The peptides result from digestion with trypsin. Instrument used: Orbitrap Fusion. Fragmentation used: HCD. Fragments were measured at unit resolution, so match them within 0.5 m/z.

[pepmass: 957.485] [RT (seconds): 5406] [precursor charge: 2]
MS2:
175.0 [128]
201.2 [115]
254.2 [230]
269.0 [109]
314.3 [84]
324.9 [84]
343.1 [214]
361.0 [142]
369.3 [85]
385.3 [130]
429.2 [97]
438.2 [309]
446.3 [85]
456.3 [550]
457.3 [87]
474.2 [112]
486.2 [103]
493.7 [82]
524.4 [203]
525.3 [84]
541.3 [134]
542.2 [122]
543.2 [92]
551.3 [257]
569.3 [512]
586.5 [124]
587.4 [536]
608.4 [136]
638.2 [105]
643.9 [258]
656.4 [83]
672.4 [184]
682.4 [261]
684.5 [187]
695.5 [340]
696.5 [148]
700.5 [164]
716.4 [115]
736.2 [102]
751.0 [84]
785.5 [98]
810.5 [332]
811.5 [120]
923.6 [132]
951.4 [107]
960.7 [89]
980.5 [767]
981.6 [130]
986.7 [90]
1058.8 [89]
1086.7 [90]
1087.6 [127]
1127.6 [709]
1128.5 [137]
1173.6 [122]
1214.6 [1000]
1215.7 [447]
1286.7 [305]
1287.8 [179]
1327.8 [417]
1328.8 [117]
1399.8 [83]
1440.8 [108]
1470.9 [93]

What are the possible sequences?
1. LSDGTLLSFGLDSGTFQR (99%)

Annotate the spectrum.
551.3 y4, 608.4 y5, 695.5 y6, 810.5 y7, 923.6 y8, 980.5 y9, 1127.6 y10, 1214.6 y11, 1327.8 y12, 1440.8 y13, 201.2 b2, 474.2 b5, 587.4 b6, 700.5 b7, 456.3 b5-H2O, 569.3 b6-H2O, 682.4 b7-H2O, 1086.7 b11-H2O, 446.3 a5, 457.3 b5-H2O 13C, 696.5 y6 13C, 811.5 y7 13C, 981.6 y9 13C, 1128.5 y10 13C, 1215.7 y11 13C, 1328.8 y12 13C

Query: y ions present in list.
y4, y5, y6, y7, y8, y9, y10, y11, y12 and y13.

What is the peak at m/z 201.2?
m/z 201.2 is labelled b2, which refers to the first 2 residues (LS), charge 1+.